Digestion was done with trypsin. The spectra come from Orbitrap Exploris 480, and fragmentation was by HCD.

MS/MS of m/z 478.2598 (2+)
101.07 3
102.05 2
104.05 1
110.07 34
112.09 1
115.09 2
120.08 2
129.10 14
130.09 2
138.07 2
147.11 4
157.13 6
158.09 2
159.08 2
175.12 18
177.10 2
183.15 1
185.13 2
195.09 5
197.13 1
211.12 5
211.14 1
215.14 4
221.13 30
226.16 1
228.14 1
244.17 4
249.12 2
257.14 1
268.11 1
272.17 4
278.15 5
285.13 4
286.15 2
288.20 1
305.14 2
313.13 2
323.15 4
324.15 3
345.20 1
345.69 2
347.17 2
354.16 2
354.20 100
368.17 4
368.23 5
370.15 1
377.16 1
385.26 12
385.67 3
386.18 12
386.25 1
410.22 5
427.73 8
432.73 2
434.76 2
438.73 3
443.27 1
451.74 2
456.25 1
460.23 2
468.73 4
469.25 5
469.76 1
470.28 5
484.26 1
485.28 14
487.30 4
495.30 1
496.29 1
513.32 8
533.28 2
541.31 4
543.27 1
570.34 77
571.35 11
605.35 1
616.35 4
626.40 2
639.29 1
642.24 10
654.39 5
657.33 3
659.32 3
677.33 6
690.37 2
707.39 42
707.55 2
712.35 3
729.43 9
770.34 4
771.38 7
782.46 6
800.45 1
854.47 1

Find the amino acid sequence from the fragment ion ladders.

Precursor: m/z 478.2598; charge: 2+; neutral mass: 954.505 Da.

y series (read from the C-terminus; start 19.018, water plus a proton):
y1 175.12: +156.10 = R
y2 288.20: +113.08 = L/I
y3 385.26: +97.06 = P
y4 513.32: +128.06 = Q
y5 570.34: +57.02 = G
y6 707.39: +137.05 = H
y7 854.47: +147.08 = F
How far from the last y ion to MH+? 101.04 = T

b series, N-terminal end first, starting from the mass of a proton (1.007):
b2 249.12: +248.11 = possibly F + T (order not shown)
b3 386.18: +137.06 = H

The matched peptide reads TFHGQPLR and has a calculated mass of 954.504 Da. The steps do not tell L from I, so the letters chosen there are not shown by the ladders.

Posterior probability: 0.99
Annotation: 175.12 y(1) | 288.20 y(2) | 385.26 y(3) | 513.32 y(4) | 570.34 y(5) | 707.39 y(6) | 354.20 y(6)(2+) | 854.47 y(7) | 427.73 y(7)(2+) | 249.12 b(2) | 386.18 b(3) | 158.09 y(1)-NH3 | 368.23 y(3)-NH3 | 495.30 y(4)-H2O | 496.29 y(4)-NH3 | 690.37 y(6)-NH3 | 345.69 y(6)-NH3(2+) | 368.17 b(3)-H2O | 221.13 a(2) | 469.25 precursor-H2O(2+) | 195.09 internal-HG | 257.14 internal-FH-CO | 285.13 internal-FH | 323.15 internal-HGQ | 101.07 immonium Q | 110.07 immonium H | 112.09 immonium R-NH3 | 120.08 immonium F